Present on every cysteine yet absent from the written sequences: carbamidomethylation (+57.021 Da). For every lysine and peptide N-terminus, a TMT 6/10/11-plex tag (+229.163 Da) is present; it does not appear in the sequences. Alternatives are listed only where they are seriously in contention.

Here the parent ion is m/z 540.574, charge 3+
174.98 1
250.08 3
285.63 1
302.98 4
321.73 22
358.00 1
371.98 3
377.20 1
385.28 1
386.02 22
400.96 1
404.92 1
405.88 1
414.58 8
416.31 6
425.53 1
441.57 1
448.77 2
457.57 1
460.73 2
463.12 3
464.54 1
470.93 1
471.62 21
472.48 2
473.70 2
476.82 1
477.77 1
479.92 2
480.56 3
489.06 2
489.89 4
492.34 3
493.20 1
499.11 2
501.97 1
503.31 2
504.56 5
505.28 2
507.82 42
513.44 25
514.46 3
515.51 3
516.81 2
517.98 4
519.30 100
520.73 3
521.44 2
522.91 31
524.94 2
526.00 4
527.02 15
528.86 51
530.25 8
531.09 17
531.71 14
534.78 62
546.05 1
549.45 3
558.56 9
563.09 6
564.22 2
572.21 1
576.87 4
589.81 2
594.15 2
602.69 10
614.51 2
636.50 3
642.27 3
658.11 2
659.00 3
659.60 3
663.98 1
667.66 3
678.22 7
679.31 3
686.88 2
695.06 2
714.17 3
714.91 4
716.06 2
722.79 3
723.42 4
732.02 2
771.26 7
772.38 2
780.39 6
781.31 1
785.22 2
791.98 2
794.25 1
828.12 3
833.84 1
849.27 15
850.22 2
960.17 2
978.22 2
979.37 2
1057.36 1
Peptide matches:
1. CHDEGNDM[Oxidation]LQR | firm, 99%
Modifications: oxidation on M8
Calculated mass: 1618.7031 Da
Explained intensity: 41%
From protein: COP9 signalosome complex subunit 5 (RRI1, Q12468)
Protein positions: 396-406
Order not fixed by the main ion series: C1-H2
Peak identities: 534.78 precursor-H2O 3+, 528.86 b7 2+, 386.02 b4 2+, 321.73 b3 2+, 471.62 b6 2+, 527.02 b2, 849.27 y7, 602.69 b8 2+, 414.58 b5 2+, 678.22 y5, 771.26 b4, 563.09 y4, 489.89 y8 2+, 723.42 b10 2+, 302.98 y2, 679.31 y5 13C, 642.27 b3, 828.12 b5, 978.22 y8, 979.37 y8 13C, 772.38 b4 13C, 564.22 y4 13C, 850.22 y7 13C

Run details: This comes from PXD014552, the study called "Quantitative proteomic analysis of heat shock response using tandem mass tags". In terms of species, the sample is from Saccharomyces cerevisiae. Sample details: run type: fraction series; method: TMT 2-plex, multinotch SPS-MS3, Orbitrap Fusion; fraction: fraction 7. Low-resolution MS/MS; allow 0.5 m/z on fragment masses.